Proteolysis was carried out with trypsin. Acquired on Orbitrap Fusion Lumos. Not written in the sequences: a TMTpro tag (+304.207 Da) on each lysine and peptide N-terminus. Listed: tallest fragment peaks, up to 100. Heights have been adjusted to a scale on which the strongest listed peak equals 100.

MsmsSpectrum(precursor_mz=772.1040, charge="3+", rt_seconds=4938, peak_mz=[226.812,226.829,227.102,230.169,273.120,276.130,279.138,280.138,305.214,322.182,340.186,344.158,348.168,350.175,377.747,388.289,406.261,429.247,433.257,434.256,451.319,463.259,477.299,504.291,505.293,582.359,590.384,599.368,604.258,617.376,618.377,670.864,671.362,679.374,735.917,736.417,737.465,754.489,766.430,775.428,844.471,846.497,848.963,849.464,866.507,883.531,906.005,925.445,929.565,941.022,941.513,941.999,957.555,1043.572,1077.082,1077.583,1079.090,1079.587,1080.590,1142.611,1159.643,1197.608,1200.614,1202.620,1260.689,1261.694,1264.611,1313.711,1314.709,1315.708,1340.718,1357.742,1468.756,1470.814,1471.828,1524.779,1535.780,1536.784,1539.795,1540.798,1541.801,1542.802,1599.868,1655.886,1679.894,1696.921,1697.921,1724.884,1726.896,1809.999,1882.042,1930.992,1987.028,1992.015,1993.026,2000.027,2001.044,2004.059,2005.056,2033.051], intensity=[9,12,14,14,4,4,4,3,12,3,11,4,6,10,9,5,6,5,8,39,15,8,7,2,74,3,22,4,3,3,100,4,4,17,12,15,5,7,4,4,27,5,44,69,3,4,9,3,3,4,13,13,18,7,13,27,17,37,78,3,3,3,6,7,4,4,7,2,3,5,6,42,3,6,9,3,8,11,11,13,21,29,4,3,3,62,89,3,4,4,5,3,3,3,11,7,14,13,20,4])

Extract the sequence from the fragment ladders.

The neutral mass of the precursor (m/z 772.1040, 3+) is 2313.290 Da.

y series, reading in from the C-terminus, initial value water plus a proton (19.018):
y1 451.319: +432.301 = K(+304.21)
y3 754.489: +303.170 = a gap that could be F + R
y4 883.531: +129.042 = E
y6 1159.643: +276.112 = a gap that could be E + F
y7 1260.689: +101.046 = T
y8 1357.742: +97.053 = P
y9 1470.814: +113.072 = L/I
y10 1599.868: +129.054 = E
y11 1696.921: +97.053 = P
y12 1809.999: +113.078 = L/I
Last y ion to MH+: 504.30 = a gap that could be A + E, after taking off the terminal +304.21

b series, read from the N-terminus, starting from a proton (1.007):
b1 434.256: +433.249 = E with the terminal +304.21
b2 505.293: +71.037 = A
b3 618.377: +113.084 = L/I
b5 844.471: +226.094 = a gap that could be E + P
b6 957.555: +113.084 = L/I

So far the sequence reads EALPELPT[gap 276.112]E[gap 303.170]K, with masses in place of the unread parts. Read L as L or I.

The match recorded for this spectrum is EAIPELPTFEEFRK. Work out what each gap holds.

The gap of 276.112 is FE, calculated 276.111.
The gap of 303.170 is FR, calculated 303.170.
Total: 2313.287 Da calculated, 2313.290 Da from the precursor.

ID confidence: very strong, 99%
Assigned peaks: internal PE (227.102) | whole tag (305.214) | internal IPE (340.186) | y3++ (377.747) | a1 (406.261) | b1 (434.256) | y1 (451.319) | a2 (477.299) | b2 (505.293) | a3 (590.384) | internal PTFEE (604.258) | b3 (618.377) | y8-NH3++ (670.864) | y8-NH3++ isotope (671.362) | y8++ (679.374) | y9++ (735.917) | y9++ isotope (736.417) | y3-NH3 (737.465) | y3 (754.489) | prec-NH3+++ (766.430) | b5 (844.471) | y11++ (848.963) | y11++ isotope (849.464) | y4-NH3 (866.507) | y4 (883.531) | a6 (929.565) | y13++ (941.022) | b6 (957.555) | y6-NH3 (1142.611) | y6 (1159.643) | y7 (1260.689) | y7 isotope (1261.694) | y8-NH3 (1340.718) | y8 (1357.742) | y9 (1470.814) | y9 isotope (1471.828) | b11-H2O (1542.802) | y10 (1599.868) | y11-NH3 (1679.894) | y11 (1696.921) | y11 isotope (1697.921) | y12 (1809.999)